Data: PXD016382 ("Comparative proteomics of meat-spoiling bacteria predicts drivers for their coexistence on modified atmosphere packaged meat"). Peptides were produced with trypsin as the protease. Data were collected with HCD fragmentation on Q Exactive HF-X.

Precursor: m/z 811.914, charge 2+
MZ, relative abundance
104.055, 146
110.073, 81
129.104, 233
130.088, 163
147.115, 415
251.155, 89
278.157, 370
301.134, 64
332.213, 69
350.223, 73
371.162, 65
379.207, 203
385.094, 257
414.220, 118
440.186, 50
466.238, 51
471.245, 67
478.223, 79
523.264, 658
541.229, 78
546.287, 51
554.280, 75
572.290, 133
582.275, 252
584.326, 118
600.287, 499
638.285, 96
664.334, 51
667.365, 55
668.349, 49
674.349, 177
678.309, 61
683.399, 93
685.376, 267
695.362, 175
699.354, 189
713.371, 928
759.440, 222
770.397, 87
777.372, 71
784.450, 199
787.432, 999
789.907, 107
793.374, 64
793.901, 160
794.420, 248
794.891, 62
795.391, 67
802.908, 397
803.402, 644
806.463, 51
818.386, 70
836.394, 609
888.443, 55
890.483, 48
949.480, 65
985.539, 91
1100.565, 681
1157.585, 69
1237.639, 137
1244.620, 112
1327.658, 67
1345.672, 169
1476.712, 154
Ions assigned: Imm-M (104.055); y1-H2O (129.104); y1-NH3 (130.088); y1 (147.115); y2 (278.157); int PTDG (371.162); y3 (379.207); y4 (466.238); y5 (523.264); b4 (546.287); y6 (638.285); b12-H2O²⁺ (664.334); b5 (674.349); a6 (759.440); b6 (787.432); precursor-H2O²⁺ (802.908); precursor-NH3²⁺ (803.402); y8-H2O (818.386); y8 (836.394); y9 (949.480); b8 (985.539); b9 (1100.565); b10 (1157.585); b11 (1244.620); b12-H2O (1327.658); b12 (1345.672); b13 (1476.712)
Call: RFNQQLPTDGSTMK [99%]
Explained intensity: 57%; Bond coverage: 9 of 13; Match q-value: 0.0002; Observed mass: 1621.813 Da